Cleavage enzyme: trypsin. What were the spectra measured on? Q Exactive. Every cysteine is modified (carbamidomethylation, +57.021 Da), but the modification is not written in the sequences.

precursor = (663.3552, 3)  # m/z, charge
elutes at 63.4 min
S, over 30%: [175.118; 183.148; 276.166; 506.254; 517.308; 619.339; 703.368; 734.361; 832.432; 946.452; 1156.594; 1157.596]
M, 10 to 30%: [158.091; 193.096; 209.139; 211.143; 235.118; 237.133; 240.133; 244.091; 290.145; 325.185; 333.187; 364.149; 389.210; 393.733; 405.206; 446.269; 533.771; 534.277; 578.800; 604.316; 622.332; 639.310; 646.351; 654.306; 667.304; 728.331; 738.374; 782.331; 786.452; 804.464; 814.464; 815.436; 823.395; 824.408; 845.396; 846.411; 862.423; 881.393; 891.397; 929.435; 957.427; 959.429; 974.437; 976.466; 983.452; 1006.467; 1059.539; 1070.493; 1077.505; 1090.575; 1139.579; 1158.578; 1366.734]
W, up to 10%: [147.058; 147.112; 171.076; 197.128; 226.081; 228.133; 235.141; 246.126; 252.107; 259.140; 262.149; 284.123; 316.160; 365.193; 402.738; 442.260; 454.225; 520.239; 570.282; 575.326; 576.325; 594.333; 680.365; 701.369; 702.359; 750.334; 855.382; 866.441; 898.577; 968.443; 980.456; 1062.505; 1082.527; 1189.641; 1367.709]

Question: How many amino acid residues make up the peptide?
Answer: 18 residues in total.

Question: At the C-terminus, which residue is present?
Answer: It is arginine (R).

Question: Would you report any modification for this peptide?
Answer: No, there is none to report.

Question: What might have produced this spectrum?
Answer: EKLNHPLPLNEGEALASR
Certainty: confident, 99%

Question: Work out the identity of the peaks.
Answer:
y(1)-NH3 158.091
y(1) 175.118
b(2)-H2O 240.133
y(2) 262.149
y(3)-NH3 316.160
PLN internal 325.185
y(3) 333.187
LNH internal 365.193
y(4) 446.269
PLNE internal 454.225
y(5) 517.308
y(11)-NH3++ 570.282
y(11)++ 578.800
a(5) 594.333
b(5)-H2O 604.316
b(5) 622.332
y(6) 646.351
b(6)-H2O 701.369
b(6)-NH3 702.359
y(7) 703.368
b(7)-H2O 814.464
b(7)-NH3 815.436
y(8) 832.432
y(9)-NH3 929.435
y(9) 946.452
y(10) 1059.539
y(11)-NH3 1139.579
y(11) 1156.594
y(11) isotope 1157.596
y(13) 1366.734

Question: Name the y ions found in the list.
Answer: y1, y2, y3, y4, y5, y6, y7, y8, y9, y10, y11 and y13.

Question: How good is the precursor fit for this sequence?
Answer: The calculated m/z comes out at 663.3568, for an error of -2.5 ppm.

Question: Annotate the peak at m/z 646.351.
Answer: m/z 646.351 corresponds to y(6), i.e. the last 6 residues (EALASR), charge 1+.